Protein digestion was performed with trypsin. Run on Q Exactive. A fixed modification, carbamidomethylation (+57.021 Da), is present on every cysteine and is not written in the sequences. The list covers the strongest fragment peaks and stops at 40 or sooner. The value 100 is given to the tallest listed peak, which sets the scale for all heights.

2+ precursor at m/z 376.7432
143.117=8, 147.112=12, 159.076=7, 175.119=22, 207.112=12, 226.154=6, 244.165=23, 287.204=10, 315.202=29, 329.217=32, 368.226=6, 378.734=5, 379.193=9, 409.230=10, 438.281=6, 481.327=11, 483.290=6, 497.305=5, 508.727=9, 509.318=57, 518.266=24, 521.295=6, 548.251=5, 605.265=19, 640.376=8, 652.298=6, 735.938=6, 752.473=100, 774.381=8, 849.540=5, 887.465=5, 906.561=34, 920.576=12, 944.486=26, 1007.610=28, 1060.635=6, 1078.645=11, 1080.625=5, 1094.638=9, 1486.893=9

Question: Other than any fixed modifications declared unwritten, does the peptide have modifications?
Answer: No modifications to list.

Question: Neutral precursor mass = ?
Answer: Applying (m/z − 1.00728) × 2 yields 751.472 Da.

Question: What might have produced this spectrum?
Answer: RAPLAPK
Probability correct: 0.95

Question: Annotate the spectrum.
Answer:
y1	147.112
y2	244.165
y3	315.202
b4	438.281
b5	509.318
y2-H2O	226.154
p-NH3²⁺	368.226
p	752.473